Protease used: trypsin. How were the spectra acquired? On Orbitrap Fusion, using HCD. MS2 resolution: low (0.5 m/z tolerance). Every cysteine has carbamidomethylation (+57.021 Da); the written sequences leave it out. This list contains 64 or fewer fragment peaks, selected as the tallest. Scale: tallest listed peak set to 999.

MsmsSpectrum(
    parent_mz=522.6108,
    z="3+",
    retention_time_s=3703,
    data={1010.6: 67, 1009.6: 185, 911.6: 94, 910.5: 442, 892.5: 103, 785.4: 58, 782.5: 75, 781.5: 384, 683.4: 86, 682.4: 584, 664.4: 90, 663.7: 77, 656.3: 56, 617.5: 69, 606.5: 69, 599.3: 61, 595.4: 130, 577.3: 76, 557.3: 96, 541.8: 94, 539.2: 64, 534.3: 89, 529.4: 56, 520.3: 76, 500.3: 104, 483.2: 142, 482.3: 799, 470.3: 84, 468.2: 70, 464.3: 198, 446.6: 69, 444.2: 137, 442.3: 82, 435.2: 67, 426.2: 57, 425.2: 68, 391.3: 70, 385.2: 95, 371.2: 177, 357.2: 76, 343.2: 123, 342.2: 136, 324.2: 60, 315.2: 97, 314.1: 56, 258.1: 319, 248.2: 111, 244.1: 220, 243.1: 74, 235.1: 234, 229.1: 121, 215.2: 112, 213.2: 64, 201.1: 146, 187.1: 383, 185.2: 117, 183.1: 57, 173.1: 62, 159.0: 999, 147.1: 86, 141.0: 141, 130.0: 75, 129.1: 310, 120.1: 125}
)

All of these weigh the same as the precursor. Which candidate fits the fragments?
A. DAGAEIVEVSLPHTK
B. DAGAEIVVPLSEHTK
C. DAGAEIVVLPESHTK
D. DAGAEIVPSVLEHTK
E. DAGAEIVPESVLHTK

Selected: A, DAGAEIVEVSLPHTK.

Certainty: 99%
Labelled peaks: 147.1 is y1, 248.2 is y2, 385.2 is y3, 482.3 is y4, 595.4 is y5, 682.4 is y6, 781.5 is y7, 391.3 is y7 2+, 910.5 is y8, 1009.6 is y9, 187.1 is b2, 244.1 is b3, 315.2 is b4, 444.2 is b5, 557.3 is b6, 656.3 is b7, 785.4 is b8, 129.1 is y1-H2O, 464.3 is y4-H2O, 577.3 is y5-H2O, 664.4 is y6-H2O, 892.5 is y8-H2O, 617.5 is y11-H2O 2+, 539.2 is b6-H2O, 159.0 is a2, 483.2 is y4 M+1, 683.4 is y6 M+1, 782.5 is y7 M+1, 911.6 is y8 M+1, 1010.6 is y9 M+1